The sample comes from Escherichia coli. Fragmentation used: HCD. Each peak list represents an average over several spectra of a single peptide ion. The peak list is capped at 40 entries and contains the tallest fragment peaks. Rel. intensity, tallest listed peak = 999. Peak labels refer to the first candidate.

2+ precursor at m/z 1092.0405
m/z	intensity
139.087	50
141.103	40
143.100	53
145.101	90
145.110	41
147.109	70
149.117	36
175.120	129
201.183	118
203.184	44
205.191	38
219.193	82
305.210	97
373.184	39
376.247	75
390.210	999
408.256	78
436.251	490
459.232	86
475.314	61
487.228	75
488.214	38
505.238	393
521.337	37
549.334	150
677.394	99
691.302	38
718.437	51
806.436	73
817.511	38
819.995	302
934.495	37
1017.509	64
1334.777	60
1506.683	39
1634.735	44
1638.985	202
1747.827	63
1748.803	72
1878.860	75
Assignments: y1+ = 175.120, cleaved tag = 305.210, y4-NH3+ = 373.184, y4+ = 390.210, a1+ = 408.256, b1+ = 436.251, y5-H2O+ = 487.228, y5-NH3+ = 488.214, y5+ = 505.238, a2+ = 521.337, b2+ = 549.334, b3+ = 677.394, y7+ = 691.302, b4+ = 806.436, b5+ = 934.495, y10+ = 1017.509, y14+ = 1506.683, y15+ = 1634.735, y16+ = 1747.827, y16+ M+1 = 1748.803
First choice: [iTRAQ8plex]-MIQEQTMLNVADN[Deamidated]SGAR (confidence 0.99)
Monoisotopic mass: 2182.0665 Da
Matched intensity: 65%
Source protein: Large ribosomal subunit protein uL14 (rplN, P0ADY3)
Residues whose order the peaks leave open: T6-M7, L8-V10, A11-D12, S14-A16